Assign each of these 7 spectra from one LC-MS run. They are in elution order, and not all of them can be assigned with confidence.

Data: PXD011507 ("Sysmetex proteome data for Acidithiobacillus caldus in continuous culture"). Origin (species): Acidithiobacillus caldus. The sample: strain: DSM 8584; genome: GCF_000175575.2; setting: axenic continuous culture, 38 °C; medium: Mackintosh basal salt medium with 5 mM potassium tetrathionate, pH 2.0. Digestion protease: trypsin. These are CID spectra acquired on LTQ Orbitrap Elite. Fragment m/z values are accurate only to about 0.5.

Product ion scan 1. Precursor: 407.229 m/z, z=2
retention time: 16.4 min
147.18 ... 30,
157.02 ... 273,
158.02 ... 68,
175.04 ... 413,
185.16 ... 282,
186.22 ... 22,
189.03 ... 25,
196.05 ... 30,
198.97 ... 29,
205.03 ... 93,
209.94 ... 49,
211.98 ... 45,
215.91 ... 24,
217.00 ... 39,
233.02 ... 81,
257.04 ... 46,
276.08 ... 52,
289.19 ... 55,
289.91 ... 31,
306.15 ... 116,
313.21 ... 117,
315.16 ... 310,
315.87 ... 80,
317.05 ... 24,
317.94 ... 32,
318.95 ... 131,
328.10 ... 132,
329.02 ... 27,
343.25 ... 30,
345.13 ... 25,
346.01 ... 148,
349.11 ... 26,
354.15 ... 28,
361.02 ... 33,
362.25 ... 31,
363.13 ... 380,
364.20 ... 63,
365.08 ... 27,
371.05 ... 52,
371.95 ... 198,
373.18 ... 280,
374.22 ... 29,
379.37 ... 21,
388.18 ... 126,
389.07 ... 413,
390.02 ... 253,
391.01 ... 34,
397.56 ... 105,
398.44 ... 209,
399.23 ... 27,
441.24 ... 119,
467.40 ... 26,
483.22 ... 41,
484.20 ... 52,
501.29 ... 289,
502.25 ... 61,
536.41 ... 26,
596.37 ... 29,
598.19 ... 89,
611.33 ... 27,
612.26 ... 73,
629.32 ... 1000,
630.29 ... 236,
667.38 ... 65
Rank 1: ALQQPEK, probability 95%
Chemical formula: C35H60N10O12 | Theoretical neutral mass: 812.4392 Da | Matched intensity: 47% | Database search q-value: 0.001 | Protein's organism: Acidithiobacillus caldus
Peaks accounted for: {"147.18": "y1", "185.16": "b2", "276.08": "y2", "313.21": "b3", "315.16": "y5^2", "371.95": "y6^2", "373.18": "y3", "374.22": "y3+i", "398.44": "precursor-H2O^2", "441.24": "b4", "483.22": "y4-H2O", "484.20": "y4-NH3", "501.29": "y4", "502.25": "y4+i", "611.33": "y5-H2O", "612.26": "y5-NH3", "629.32": "y5", "630.29": "y5+i", "667.38": "b6"}

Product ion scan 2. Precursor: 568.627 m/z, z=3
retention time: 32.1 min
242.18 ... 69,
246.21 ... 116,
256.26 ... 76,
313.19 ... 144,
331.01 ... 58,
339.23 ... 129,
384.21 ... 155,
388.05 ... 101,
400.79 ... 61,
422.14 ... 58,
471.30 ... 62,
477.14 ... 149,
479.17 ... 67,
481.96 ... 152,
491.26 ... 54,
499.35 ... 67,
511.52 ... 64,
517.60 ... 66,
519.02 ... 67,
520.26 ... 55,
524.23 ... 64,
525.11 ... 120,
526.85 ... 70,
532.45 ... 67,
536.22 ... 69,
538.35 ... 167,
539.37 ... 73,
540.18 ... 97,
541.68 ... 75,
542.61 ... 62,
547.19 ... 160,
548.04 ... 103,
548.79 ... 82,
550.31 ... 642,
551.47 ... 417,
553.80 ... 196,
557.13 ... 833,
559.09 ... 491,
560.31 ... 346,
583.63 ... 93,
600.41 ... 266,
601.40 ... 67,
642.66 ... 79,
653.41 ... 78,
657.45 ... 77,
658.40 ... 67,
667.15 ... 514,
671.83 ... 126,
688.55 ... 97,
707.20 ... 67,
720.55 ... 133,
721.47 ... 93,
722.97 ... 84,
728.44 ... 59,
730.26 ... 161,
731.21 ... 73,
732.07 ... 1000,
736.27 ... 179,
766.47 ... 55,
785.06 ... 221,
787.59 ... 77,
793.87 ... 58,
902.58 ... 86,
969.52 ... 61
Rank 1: unidentified

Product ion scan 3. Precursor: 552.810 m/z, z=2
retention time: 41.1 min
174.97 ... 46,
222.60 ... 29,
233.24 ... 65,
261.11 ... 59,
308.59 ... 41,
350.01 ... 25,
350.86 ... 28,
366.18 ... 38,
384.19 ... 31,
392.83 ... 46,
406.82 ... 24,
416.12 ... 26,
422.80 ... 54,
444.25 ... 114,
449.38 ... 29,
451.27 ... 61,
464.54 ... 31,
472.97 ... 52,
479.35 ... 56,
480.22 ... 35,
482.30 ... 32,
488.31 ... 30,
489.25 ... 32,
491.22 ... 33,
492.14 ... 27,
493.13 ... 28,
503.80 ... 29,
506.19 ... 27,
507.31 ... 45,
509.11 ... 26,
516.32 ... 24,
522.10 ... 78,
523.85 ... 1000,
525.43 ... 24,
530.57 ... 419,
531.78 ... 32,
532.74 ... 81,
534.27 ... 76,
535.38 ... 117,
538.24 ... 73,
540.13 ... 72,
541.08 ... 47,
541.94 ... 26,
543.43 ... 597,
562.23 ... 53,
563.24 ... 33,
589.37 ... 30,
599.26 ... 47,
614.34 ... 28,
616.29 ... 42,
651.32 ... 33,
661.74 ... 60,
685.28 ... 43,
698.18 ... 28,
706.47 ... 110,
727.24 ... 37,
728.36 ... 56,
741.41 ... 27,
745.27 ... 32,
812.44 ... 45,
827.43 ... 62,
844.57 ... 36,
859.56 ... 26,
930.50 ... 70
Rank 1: FLVEGDLRR, probability 60%
Peaks accounted for: {"174.97": "y1", "233.24": "a2", "261.11": "b2", "444.25": "y3", "489.25": "b4", "543.43": "precursor-H2O^2", "599.26": "y5-NH3", "616.29": "y5", "728.36": "y6-NH3", "827.43": "y7-NH3", "844.57": "y7", "930.50": "b8"}

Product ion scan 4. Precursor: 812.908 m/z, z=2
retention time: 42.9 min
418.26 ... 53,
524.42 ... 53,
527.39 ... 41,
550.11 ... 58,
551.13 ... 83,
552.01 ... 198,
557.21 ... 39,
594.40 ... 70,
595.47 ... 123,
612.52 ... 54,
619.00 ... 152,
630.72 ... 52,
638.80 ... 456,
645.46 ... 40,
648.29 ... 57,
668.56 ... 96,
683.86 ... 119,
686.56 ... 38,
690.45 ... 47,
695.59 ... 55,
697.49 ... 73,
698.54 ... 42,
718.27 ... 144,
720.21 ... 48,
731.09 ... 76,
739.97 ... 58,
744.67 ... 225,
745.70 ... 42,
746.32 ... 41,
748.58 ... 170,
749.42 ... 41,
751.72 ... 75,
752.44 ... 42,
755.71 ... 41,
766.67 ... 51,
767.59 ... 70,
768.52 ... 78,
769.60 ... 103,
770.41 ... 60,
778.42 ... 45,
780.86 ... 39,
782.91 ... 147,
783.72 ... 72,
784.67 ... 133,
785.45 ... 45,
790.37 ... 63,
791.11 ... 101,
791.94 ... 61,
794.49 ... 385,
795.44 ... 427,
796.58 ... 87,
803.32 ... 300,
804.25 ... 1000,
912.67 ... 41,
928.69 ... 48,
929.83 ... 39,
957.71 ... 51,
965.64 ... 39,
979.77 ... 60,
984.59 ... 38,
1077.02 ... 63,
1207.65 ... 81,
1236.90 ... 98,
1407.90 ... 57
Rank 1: QMEYREQLESIAK, probability 50%
Peaks accounted for: {"418.26": "y4", "524.42": "a4", "552.01": "b4", "619.00": "y10^2", "690.45": "b5-H2O", "804.25": "precursor-H2O^2", "965.64": "b7", "1207.65": "b9", "1236.90": "y10", "1407.90": "b11"}

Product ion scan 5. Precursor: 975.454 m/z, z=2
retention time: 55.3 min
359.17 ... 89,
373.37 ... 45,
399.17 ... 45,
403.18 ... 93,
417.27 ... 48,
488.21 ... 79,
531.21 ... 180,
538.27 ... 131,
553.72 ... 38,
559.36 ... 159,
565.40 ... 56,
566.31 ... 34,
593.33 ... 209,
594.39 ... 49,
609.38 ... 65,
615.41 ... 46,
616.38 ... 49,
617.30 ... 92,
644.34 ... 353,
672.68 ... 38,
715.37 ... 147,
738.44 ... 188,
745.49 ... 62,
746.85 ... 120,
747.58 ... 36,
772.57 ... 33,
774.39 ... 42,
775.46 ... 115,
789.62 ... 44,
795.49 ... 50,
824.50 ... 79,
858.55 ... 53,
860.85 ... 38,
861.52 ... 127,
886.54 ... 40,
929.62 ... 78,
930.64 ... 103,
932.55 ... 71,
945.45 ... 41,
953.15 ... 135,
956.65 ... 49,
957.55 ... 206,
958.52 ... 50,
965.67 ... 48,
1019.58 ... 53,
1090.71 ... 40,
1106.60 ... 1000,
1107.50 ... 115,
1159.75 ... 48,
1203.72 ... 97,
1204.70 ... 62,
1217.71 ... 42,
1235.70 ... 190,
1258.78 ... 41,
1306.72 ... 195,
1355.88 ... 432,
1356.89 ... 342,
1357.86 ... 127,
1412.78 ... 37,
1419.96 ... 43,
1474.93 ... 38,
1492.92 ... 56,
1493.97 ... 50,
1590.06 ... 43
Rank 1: unassigned

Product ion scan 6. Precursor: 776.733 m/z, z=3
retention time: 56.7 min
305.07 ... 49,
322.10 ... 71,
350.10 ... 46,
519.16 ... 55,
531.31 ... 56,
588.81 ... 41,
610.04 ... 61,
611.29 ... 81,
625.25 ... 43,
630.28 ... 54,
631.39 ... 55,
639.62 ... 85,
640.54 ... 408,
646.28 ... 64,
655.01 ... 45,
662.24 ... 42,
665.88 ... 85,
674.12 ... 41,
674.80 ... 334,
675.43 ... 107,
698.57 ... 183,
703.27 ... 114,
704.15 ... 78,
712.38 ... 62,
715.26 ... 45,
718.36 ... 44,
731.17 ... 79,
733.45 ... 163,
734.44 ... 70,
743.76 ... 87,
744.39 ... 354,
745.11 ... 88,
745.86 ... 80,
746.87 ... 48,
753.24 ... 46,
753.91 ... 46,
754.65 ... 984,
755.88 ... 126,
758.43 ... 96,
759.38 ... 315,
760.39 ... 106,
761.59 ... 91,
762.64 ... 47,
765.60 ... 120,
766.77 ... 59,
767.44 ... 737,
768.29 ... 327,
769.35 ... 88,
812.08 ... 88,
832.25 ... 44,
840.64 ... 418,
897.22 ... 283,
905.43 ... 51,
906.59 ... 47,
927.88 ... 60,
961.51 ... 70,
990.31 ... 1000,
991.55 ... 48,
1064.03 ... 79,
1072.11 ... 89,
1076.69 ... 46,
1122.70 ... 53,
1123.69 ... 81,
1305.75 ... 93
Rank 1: WYGELGNIYYQTGRPQLAAK, probability 75%
Peaks accounted for: {"322.10": "a2", "350.10": "b2", "630.28": "b10^2", "631.39": "b5-H2O", "698.57": "y12^2", "745.11": "b12^2", "754.65": "y13^2", "765.60": "y7-H2O", "766.77": "y7-H2O+i", "812.08": "y14^2", "840.64": "y8 or y15^2", "897.22": "y16^2", "961.51": "y17^2", "990.31": "y18^2"}

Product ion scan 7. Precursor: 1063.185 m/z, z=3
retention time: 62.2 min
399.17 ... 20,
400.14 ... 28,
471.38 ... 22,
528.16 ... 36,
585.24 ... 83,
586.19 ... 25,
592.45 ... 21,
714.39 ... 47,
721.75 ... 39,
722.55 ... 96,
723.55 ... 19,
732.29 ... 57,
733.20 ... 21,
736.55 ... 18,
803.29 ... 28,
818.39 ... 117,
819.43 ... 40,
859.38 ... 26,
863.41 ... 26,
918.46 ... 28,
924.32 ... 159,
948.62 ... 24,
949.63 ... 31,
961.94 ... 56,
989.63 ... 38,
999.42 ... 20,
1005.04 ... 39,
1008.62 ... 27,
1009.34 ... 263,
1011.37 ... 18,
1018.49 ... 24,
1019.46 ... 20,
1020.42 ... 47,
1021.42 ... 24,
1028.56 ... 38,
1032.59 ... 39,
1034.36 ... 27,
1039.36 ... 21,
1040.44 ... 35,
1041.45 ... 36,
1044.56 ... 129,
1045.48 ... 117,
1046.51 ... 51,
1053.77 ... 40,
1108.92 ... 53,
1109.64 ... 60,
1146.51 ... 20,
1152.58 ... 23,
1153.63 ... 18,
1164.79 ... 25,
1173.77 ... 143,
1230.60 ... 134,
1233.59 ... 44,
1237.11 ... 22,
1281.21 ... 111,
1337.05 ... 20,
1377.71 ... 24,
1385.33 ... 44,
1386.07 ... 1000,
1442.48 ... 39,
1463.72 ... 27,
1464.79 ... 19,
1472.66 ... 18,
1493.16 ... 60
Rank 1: no reliable match